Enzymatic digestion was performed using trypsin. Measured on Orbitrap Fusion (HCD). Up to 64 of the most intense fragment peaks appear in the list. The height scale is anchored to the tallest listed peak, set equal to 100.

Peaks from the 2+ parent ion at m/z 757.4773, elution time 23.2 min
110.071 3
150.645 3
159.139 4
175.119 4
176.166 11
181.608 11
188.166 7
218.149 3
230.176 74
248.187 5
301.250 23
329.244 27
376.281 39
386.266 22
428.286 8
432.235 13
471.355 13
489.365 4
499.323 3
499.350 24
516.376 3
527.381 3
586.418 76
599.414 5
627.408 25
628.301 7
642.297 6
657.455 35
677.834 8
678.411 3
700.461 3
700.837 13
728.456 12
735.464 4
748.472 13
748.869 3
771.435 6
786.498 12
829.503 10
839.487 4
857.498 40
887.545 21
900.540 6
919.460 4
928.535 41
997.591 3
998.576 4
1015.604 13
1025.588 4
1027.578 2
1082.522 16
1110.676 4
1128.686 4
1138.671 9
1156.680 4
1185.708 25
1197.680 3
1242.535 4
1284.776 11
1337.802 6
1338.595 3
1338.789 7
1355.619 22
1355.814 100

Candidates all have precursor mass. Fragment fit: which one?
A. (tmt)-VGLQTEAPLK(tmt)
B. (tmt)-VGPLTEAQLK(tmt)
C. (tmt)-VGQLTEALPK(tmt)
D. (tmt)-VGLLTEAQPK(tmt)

Select A ((tmt)-VGLQTEAPLK(tmt)).

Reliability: 99%
Labelled peaks:
y3: 586.42
b7: 928.54
b6: 857.50
y1: 376.28
y4: 657.46
b1: 329.24
b4: 627.41
y9: 1185.71
b3: 499.35
a1: 301.25
b2: 386.27
y6: 887.55
parent-H2O 2+: 748.47
a3: 471.36
y7: 1015.60
b5: 728.46
y5: 786.50
a6: 829.50
b9: 1138.67
a7: 900.54
a4: 599.41
y2: 489.37
y8: 1128.69
y7-NH3: 998.58
b6-H2O: 839.49
y8-H2O: 1110.68
b8: 1025.59
y7-H2O: 997.59
a5: 700.46